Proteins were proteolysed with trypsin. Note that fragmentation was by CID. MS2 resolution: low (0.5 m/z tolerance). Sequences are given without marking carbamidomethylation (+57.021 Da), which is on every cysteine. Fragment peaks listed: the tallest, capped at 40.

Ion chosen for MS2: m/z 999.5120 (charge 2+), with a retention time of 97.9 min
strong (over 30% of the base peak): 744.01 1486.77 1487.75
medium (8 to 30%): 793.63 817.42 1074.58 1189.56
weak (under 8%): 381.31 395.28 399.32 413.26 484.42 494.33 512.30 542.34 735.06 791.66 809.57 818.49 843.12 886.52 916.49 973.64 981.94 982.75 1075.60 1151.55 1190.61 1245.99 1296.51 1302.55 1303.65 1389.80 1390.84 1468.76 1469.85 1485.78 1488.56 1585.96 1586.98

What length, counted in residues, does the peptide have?
Residues: 18.

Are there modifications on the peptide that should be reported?
Yes, the peptide is modified: a heavy SILAC label on R18.

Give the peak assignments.
542.34: y4 | 817.42: y6 | 916.49: y7 | 973.64: y8 | 1074.58: y9 | 1189.56: y10 | 1302.55: y11 | 1486.77: y13 | 744.01: y13^2 | 1585.96: y14 | 793.63: y14^2 | 843.12: y15^2 | 886.52: y16^2 | 413.26: b4 | 512.30: b5 | 809.57: b8 | 1468.76: y13-18 | 735.06: y13-18^2 | 395.28: b4-18 | 494.33: b5-18 | 791.66: b8-18 | 484.42: a5 | 818.49: y6 isotope | 1075.60: y9 isotope | 1190.61: y10 isotope | 1469.85: y13-18 isotope | 1487.75: y13 isotope | 1586.98: y14 isotope

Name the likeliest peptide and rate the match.
LISVVPSIDTGVCDQQTR(+10.01)
ID confidence: confident, 99%

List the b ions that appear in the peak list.
b4, b5 and b8.

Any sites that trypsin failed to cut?
The peptide contains none.

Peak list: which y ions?
y4, y6, y7, y8, y9, y10, y11, y13, y14, y15 and y16.